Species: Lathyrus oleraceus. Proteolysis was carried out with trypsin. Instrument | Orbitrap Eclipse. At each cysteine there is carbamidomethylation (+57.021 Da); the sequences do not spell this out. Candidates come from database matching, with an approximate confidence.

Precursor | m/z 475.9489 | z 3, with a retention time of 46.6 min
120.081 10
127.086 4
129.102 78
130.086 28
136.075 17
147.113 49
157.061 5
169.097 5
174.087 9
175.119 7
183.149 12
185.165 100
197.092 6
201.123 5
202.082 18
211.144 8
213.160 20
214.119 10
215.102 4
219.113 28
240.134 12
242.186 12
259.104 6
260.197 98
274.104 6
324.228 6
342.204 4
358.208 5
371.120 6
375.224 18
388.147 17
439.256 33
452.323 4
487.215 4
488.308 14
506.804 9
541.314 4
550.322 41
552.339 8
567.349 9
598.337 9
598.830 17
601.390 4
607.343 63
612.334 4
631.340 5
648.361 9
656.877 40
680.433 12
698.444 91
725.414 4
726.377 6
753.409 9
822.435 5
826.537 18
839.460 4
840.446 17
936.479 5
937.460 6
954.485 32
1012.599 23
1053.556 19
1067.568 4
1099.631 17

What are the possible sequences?
IVNSGEKPILDLK
Estimated confidence: 0.99

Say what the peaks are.
* 147.113 = y(1) +K
* 260.197 = y(2) +L
* 375.224 = y(3) +D
* 488.308 = y(4) +L
* 601.390 = y(5) +I
* 698.444 = y(6) +P
* 826.537 = y(7) +K
* 1012.599 = y(9) +GE
* 506.804 = y(9)^2
* 1099.631 = y(10) +S
* 550.322 = y(10)^2
* 607.343 = y(11)^2 +N
* 656.877 = y(12)^2 +V
* 213.160 = b(2) +IV
* 129.102 = y(1)-H2O
* 130.086 = y(1)-NH3
* 242.186 = y(2)-H2O
* 680.433 = y(6)-H2O
* 541.314 = y(10)-H2O^2
* 598.337 = y(11)-H2O^2
* 598.830 = y(11)-NH3^2
* 648.361 = y(12)-NH3^2
* 185.165 = a(2)
* 174.087 = int. NS-CO
* 183.149 = int. PI-CO
* 202.082 = int. NS
* 211.144 = int. PI
* 214.119 = int. VN
* 259.104 = int. NSG
* 274.104 = int. SGE
* 324.228 = int. PIL
* 342.204 = int. ILD
* 388.147 = int. NSGE
* 439.256 = int. PILD
* 452.323 = int. KPIL
* 552.339 = int. PILDL